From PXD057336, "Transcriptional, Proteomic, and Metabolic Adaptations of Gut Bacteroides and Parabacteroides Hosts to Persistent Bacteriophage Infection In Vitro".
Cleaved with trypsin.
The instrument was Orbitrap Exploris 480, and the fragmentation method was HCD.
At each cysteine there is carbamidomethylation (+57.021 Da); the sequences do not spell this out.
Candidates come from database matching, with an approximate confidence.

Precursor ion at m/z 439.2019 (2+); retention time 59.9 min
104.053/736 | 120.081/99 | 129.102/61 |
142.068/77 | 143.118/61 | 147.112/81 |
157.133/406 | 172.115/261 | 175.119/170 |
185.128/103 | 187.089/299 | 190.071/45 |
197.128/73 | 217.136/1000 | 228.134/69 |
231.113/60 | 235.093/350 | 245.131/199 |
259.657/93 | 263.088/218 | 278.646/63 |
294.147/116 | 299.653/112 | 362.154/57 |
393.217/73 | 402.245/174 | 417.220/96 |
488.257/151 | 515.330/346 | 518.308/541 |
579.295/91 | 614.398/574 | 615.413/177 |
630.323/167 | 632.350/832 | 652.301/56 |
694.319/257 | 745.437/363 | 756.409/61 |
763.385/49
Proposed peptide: (-17.03)-QFMANQR
Conf.: 95%
PTMs: cyclisation to pyroglutamate on the N-terminus
Calculated monoisotopic mass: 876.3912 Da
Mass error: -2.2 ppm
Share of listed intensity explained: 16%
Bonds covered: 3 of 6
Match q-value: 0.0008
Neutral mass: 876.389 Da
Peak identities:
M immonium 104.05
F immonium 120.08
y1+ 175.12
a2+ 231.11
a3+ 362.15
y3+ 417.22
y4+ 488.26